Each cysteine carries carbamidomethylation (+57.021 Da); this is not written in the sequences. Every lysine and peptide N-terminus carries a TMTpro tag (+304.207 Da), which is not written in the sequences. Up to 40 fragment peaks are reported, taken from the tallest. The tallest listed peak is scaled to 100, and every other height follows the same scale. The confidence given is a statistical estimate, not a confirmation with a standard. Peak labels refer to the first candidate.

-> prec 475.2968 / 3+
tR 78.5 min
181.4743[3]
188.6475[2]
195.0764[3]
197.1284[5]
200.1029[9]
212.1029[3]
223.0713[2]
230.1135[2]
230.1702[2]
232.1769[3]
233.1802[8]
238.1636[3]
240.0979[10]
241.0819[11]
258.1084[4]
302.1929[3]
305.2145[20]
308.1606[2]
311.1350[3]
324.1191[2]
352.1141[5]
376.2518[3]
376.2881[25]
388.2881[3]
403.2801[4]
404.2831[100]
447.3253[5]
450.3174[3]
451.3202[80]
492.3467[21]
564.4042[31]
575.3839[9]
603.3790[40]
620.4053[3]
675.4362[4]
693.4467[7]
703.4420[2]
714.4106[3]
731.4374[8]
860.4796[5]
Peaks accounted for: y1 at 451.3202 | y2 at 564.4042 | y3 at 693.4467 | b1 at 404.2831 | b3 at 603.3790 | b4 at 731.4374 | b5 at 860.4796 | y3-H2O at 675.4362 | b4-NH3 at 714.4106 | a1 at 376.2881 | a2 at 447.3253 | a3 at 575.3839 | a4 at 703.4420 | internal AQ at 200.1029 | internal QE-CO at 230.1135 | internal QE-H2O at 240.0979 | internal QE at 258.1084 | cleaved tag at 305.2145
Likeliest peptide: VAQQEIK, very strong, 99%
Mods: only the fixed ones | Formula: C51[13C]14H112N12[15N]4O18 | Error: -0.4 ppm | Bonds covered: 5 of 6 | Precursor neutral mass: 1422.869 Da | Order taken from the database: A2-Q3

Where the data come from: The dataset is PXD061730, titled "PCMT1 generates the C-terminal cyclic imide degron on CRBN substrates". The study covers Homo sapiens and Mus musculus. Sample details: run type: fraction series; material: hippocampus; tmt channels: wild type and Crbn knockout mice (4 each); fraction: 4. Protease for the digest: trypsin. Mass spectrometer: Orbitrap Eclipse. Fragmentation method: HCD.